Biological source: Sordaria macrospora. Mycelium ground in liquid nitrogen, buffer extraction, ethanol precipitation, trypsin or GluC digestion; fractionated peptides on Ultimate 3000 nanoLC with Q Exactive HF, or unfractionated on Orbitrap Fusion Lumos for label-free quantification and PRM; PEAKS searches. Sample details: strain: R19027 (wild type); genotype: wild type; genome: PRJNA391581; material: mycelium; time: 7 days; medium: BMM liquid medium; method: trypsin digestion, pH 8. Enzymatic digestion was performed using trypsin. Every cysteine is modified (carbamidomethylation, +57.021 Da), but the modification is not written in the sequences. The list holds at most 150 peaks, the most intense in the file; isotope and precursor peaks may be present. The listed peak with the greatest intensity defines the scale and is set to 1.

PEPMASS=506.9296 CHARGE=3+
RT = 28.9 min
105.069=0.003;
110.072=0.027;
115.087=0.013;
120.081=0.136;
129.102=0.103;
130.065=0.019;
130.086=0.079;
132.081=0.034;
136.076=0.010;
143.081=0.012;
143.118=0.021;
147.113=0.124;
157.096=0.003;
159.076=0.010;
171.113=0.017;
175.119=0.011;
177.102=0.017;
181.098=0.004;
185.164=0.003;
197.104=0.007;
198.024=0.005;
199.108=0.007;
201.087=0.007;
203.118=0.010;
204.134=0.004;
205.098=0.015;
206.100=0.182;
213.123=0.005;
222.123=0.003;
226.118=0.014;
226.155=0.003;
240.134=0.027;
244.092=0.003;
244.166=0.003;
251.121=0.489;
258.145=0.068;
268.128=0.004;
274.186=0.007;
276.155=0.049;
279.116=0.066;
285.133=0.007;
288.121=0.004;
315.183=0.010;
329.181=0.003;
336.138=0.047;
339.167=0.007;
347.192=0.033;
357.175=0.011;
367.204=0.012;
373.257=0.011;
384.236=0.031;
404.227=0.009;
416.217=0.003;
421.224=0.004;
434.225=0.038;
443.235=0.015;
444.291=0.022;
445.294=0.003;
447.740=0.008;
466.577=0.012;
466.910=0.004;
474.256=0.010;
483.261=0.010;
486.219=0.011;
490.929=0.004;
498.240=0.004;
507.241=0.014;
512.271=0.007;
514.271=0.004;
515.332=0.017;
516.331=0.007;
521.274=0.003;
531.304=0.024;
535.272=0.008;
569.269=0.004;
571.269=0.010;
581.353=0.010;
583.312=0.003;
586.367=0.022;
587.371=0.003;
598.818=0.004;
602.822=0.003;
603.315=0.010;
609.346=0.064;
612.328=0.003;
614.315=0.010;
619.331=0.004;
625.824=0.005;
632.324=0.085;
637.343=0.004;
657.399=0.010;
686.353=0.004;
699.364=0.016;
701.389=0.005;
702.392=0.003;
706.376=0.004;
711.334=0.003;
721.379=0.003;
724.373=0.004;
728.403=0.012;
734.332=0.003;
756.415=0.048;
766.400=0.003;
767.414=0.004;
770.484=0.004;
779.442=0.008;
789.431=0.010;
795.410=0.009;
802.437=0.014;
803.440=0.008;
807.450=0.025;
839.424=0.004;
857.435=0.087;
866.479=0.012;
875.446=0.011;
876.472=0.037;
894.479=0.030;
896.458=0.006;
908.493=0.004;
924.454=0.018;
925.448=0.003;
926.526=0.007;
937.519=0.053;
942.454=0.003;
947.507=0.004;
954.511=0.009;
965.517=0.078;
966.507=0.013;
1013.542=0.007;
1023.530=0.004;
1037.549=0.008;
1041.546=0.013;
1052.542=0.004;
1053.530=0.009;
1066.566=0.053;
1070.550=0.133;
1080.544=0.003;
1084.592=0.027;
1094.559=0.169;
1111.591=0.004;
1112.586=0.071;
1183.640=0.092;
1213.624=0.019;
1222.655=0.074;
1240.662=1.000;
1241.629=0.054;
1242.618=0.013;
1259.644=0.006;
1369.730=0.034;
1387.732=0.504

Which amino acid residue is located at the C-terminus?
Lysine (K)

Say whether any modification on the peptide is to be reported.
None to report.

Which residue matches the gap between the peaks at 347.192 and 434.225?
They sit 87.033 apart, and that matches serine (S) (residue mass 87.032).

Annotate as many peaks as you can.
imm F at 120.08, y1-H2O at 129.10, y1-NH3 at 130.09, int(GL-CO) at 143.12, y1 at 147.11, int(SA) at 159.08, int(GL) at 171.11, int(FG-CO) at 177.10, int(PT-H2O) at 181.10, int(PT) at 199.11, int(AE) at 201.09, int(FG) at 205.10, int(PQ) at 226.12, a2 at 251.12, y2-H2O at 258.15, y2 at 276.16, b2 at 279.12, int(SAE) at 288.12, y3-H2O at 329.18, b3 at 336.14, y3 at 347.19, int(PTSA) at 357.18, int(GLGR) at 384.24, y4-H2O at 416.22, y4 at 434.23, int(PTSAE) at 486.22, y5 at 535.27, y12-NH3²⁺ at 612.33, y6-H2O at 614.32, y6 at 632.32, y8-H2O at 839.42, y8 at 857.44, y9 at 1013.54, y10-H2O at 1052.54, y10-NH3 at 1053.53, y10 at 1070.55, y11 at 1183.64, y12-H2O at 1222.66, y12 at 1240.66, y13-H2O at 1369.73, y13 at 1387.73

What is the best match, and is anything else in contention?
{"MFGLGRPQPTSAEK": "confident, 99%"}
Another precursor seems to contribute: AASATNAETDAAAVVR/3 at m/z 506.59, with b2 at 143.08, y1 at 175.12, y2 at 274.19, y3 at 373.26, y4 at 444.29, y5 at 515.33, y6 at 586.37, y7 at 701.39, y8 at 802.44